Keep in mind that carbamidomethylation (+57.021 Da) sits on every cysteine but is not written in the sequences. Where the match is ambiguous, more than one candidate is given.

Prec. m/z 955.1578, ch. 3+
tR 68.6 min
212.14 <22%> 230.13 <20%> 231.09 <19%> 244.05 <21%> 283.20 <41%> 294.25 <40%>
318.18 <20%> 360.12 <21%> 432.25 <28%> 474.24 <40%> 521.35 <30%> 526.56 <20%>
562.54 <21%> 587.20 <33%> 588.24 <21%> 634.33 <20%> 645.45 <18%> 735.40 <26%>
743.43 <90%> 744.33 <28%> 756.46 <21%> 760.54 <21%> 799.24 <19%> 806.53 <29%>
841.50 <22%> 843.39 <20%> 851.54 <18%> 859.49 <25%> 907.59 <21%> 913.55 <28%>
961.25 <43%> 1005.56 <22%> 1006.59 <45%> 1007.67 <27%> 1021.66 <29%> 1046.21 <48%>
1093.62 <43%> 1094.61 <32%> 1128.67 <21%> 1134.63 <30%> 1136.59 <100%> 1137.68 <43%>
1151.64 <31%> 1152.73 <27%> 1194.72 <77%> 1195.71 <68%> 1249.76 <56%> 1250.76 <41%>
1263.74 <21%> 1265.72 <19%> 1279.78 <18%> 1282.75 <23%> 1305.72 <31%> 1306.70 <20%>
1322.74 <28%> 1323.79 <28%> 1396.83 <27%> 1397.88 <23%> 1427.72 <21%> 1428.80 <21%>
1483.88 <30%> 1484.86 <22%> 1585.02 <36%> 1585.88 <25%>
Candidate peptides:
1. DGKPLKDSPNVQTSFLDNTATLNIFK, 0.90
Modifications: none
Chemical formula: C127H203N33O42
Mass error: -8.6 ppm
Cleavages seen: 14 of 25
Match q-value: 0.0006
Precursor neutral mass: 2862.452 Da
What each peak is: y10 1136.59; y11 1249.76; y10 13C 1137.68; y11 13C 1250.76; b3-H2O 283.20; y2 294.25; y14 1585.02; b11 1151.64; b11-NH3 1134.63; y13 1483.88; y4 521.35; y9 1021.66; y7 806.53; y12 1396.83; b11 13C 1152.73; y6 735.40; y14 13C 1585.88; y12 13C 1397.88; b8 841.50; y13 13C 1484.86; y8 907.59; y5 634.33; b12 1279.78

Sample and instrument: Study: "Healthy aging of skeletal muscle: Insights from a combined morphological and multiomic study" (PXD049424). The specimen is from Homo sapiens. Sample details: material: skeletal muscle biopsy; clinical group: healthy (no neuromuscular disorder); extract: whole tissue protein lysate, tryptic digest. The proteins were cleaved with trypsin. The mass spectrometer used was Orbitrap Fusion Lumos, with HCD as the fragmentation method. MS2 resolution: low (0.5 m/z tolerance).